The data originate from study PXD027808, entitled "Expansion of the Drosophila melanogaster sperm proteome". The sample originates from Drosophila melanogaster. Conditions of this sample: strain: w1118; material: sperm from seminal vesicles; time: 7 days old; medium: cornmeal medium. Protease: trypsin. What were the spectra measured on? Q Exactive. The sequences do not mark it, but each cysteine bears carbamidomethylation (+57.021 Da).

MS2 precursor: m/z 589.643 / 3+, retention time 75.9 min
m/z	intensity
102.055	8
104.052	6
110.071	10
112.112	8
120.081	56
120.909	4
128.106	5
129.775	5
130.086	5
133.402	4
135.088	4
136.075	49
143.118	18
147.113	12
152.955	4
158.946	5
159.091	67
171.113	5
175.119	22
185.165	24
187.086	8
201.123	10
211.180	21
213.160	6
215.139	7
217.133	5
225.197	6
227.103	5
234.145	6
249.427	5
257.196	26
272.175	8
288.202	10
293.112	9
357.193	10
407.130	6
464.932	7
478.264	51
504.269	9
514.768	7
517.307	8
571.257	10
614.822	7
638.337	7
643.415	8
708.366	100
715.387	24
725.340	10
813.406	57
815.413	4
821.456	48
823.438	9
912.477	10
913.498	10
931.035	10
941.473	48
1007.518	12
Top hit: LVCNGPTIVSTFPFSK [90%]
Formula: C81H127N19O23S | Monoisotopic mass: 1765.9073 Da | Bond coverage: 6 of 15 | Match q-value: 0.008 | Neutral mass: 1765.907 Da | Order not fixed by the main ion series: L1-V2, C3-I8, S10-F12, P13-F14
Peak identities:
y6-H2O 708.366
y7 813.406
imm F 120.081
y4 478.264
a2 185.165
y1 147.113
y8 912.477
y2 234.145
b2 213.160
y1-NH3 130.086